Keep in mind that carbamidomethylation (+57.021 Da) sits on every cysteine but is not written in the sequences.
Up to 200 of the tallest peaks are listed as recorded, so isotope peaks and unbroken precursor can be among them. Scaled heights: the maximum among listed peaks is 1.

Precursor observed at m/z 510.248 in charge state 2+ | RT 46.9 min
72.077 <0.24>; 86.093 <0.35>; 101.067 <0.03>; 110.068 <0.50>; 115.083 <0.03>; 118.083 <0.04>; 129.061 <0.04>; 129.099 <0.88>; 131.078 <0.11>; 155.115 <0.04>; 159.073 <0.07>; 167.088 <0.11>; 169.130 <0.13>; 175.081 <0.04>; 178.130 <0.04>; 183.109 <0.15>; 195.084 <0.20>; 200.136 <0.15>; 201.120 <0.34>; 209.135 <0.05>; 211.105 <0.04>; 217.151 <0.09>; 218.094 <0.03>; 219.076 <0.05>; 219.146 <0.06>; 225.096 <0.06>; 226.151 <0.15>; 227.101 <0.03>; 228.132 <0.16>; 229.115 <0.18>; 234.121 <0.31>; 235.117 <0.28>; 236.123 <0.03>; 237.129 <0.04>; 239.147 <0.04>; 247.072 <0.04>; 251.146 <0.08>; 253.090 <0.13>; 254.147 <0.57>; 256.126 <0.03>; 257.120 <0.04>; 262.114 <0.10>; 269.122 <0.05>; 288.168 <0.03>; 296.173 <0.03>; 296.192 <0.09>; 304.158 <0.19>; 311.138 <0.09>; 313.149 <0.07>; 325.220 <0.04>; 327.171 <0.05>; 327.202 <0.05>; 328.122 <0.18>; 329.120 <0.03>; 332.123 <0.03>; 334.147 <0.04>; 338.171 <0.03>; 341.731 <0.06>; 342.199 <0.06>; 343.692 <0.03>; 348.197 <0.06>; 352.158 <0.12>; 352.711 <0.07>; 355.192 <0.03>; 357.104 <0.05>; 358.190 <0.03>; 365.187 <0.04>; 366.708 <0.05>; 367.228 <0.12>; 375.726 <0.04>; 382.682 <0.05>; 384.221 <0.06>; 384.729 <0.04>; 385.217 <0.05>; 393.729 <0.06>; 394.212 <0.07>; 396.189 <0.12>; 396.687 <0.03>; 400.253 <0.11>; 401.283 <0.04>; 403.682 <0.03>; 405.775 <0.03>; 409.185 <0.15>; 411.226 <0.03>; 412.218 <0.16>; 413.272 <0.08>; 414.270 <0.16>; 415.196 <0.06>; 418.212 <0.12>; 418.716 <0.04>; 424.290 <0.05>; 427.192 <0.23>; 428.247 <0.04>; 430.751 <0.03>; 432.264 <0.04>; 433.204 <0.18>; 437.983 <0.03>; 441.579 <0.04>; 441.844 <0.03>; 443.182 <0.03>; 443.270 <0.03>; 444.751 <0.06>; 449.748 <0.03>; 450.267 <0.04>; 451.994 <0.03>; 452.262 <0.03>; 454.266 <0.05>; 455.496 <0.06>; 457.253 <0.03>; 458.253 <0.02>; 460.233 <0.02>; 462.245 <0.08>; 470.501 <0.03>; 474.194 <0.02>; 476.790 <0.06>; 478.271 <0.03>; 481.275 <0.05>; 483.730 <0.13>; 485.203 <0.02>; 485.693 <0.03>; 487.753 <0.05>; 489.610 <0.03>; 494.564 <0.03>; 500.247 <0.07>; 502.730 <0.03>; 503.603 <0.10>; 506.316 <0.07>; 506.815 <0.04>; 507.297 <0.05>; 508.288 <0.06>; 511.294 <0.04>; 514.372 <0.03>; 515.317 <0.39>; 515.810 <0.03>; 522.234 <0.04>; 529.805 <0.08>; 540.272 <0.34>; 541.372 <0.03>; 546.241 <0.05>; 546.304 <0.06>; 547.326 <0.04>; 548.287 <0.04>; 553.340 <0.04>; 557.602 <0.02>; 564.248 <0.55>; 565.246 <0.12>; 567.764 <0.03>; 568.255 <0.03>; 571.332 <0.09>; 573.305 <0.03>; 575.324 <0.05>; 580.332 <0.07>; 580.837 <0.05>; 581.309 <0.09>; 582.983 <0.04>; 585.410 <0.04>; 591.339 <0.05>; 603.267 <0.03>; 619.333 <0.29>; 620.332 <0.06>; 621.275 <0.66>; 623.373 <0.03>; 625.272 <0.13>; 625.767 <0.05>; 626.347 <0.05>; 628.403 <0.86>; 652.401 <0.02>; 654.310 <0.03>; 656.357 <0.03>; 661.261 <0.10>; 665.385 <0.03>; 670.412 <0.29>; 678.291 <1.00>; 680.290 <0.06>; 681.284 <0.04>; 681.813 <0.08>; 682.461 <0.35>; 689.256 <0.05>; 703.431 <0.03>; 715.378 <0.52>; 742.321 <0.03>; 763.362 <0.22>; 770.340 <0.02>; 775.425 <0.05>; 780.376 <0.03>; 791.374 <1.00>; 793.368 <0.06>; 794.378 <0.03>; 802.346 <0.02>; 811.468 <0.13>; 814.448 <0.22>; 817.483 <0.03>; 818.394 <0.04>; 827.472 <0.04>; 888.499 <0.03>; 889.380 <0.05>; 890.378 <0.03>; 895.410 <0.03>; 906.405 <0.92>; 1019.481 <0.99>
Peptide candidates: {"LDLNMEER": "99%"}
Modifications: none; Matched intensity: 27%; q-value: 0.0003; Protein: 50S ribosomal protein L24 (CSP5_1568, A0A1N5VXZ4); Protein positions: 83-90; Taxon: Cuniculiplasma divulgatum; Observed mass: 1018.481 Da
Fragment matches: 201.12 a2 | 211.11 b2-H2O | 229.12 b2 | 304.16 y2 | 342.20 b3 | 396.19 y6++ | 396.69 y6++ M+1 | 415.20 y3-H2O | 433.20 y3 | 546.24 y4-H2O | 564.25 y4 | 565.25 y4 M+1 | 661.26 y5-NH3 | 678.29 y5 | 791.37 y6 | 889.38 y7-NH3 | 890.38 y7-NH3 M+1 | 906.41 y7 | 1019.48 precursor

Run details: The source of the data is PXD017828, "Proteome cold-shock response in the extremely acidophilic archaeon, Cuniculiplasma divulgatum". Derived from Cuniculiplasma divulgatum. Experimental condition: strain: S5 (JCM 30642T); material: cells; medium: modified DSMZ medium 88. The digesting enzyme was trypsin.